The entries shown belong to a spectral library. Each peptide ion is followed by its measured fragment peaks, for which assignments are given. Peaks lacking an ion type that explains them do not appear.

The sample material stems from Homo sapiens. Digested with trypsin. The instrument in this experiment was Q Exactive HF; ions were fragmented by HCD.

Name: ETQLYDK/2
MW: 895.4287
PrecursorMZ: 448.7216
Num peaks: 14
129.102 100 y1-H2O
130.086 50 y1-NH3
136.076 54 immonium Y
147.113 88 y1
203.103 11 a2
213.087 21 b2-H2O
244.129 8 y2-H2O
262.139 62 y2
324.671 11 y5-H2O^2
341.145 22 b3-H2O
425.203 58 y3
538.287 33 y4
649.318 35 y5-NH3
666.344 7 y5
P(correct): 0.99

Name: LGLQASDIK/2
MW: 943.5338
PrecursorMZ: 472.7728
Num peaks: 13
129.102 100 y1-H2O
130.086 42 y1-NH3
143.118 38 a2
147.113 89 y1
171.113 48 b2
260.197 63 y2
299.172 11 internal GLQ
462.257 16 y4
533.293 49 y5
644.325 27 y6-NH3
661.351 40 y6
774.436 18 y7
831.458 62 y8
P(correct): 0.99

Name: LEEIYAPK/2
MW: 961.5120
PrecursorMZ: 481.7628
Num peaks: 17
129.102 30 y1-H2O
130.086 15 y1-NH3
136.076 37 immonium Y
147.113 26 y1
215.139 96 a2
225.123 6 b2-H2O
226.155 15 y2-H2O
243.134 47 b2
244.165 100 y2
259.092 10 internal EE
315.202 34 y3
372.176 14 b3
478.267 21 y4
591.351 11 y5
720.393 39 y6
831.424 6 y7-H2O
849.434 31 y7
P(correct): 0.99

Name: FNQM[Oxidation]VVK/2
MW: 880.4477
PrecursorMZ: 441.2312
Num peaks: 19
120.081 100 immonium F
129.102 31 y1-H2O
130.086 17 y1-NH3
147.113 33 y1
243.109 3 internal NQ
245.092 4 b2-NH3
246.181 5 y2
262.119 3 b2
345.250 3 y3
390.144 3 internal NQM[Oxidation]
428.286 2 y4-CH4SO
492.286 2 y4
520.186 3 b4-NH3
556.345 3 y5-CH4SO
603.315 3 y5-NH3
620.343 4 y5
670.388 7 y6-CH4SO
717.360 4 y6-NH3
734.387 9 y6
P(correct): 0.99

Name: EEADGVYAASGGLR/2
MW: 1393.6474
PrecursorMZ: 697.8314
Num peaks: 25
136.076 5 immonium Y
175.119 12 y1
187.071 4 internal AD
231.097 19 a2
241.082 15 b2-H2O
244.093 15 internal ADG
259.092 19 b2
272.124 3 internal DGV
312.119 11 b3-H2O
315.166 4 internal SGGL
330.129 4 b3
402.245 6 y4
427.146 7 b4-H2O
472.252 2 y5-NH3
484.167 12 b5-H2O
489.277 13 y5
502.177 3 b5
560.315 23 y6
583.233 4 b6-H2O
631.352 38 y7
794.414 100 y8
893.482 10 y9
950.505 28 y10
1065.531 21 y11
1136.569 19 y12
P(correct): 0.99